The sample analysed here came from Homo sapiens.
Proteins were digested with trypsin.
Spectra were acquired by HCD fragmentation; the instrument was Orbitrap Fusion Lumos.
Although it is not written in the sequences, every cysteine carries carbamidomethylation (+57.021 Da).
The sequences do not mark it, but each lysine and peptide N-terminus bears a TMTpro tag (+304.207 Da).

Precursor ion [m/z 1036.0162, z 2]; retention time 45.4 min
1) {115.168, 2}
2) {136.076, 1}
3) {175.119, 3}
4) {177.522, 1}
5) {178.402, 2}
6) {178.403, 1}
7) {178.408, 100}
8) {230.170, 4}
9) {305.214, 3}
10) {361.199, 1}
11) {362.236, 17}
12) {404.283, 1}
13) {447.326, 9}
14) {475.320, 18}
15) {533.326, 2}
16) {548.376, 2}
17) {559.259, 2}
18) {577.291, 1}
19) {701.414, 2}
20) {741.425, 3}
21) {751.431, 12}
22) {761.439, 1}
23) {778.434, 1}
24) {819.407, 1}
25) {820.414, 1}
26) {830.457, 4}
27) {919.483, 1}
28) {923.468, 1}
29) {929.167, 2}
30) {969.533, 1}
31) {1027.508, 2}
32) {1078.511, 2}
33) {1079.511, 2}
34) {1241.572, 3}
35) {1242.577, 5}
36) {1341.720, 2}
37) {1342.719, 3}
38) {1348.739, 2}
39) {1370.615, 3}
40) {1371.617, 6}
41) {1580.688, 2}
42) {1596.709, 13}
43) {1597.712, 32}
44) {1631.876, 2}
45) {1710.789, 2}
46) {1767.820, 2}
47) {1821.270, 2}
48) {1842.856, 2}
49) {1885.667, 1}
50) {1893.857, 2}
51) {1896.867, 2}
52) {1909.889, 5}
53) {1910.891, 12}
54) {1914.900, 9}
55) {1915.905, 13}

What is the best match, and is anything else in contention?
GIPEEYCVSGVNTWR (99%)

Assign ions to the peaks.
175.119 y1 +R, 361.199 y2 +W, 819.407 y7, 1078.511 y9 +CV, 1241.572 y10 +Y, 1370.615 y11 +E, 1596.709 y13 +PE, 362.236 b1 +G, 475.320 b2 +I, 701.414 b4 +PE, 830.457 b5 +E, 559.259 y4-NH3, 447.326 a2, 1027.508 p-NH3++, 136.076 Imm-Y, 305.214 tag ion, 820.414 y7 isotope

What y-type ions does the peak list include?
y1, y2, y7, y9, y10, y11 and y13.

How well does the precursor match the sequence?
m/z calculated: 1036.0155. Resulting error: +0.6 ppm.

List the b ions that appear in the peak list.
b1, b2, b4 and b5.

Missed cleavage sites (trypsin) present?
Missed sites: 0.